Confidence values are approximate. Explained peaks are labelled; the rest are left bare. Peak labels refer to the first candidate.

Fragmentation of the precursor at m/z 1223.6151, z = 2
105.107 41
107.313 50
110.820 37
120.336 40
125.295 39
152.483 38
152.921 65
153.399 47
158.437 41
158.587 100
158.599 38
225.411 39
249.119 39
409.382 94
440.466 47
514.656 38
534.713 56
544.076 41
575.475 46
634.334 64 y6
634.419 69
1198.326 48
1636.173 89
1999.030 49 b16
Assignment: RMFWEQRTDVHNVLVSAAMR (60%)

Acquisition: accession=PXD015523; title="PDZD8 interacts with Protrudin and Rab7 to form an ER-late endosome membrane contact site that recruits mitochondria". The material is from Homo sapiens. Proteins were subjected to digestion with trypsin. The instrument in this experiment was Q Exactive Plus. The peak lists were processed by MaxQuant, which moves fragments of known charge to their 1+ m/z.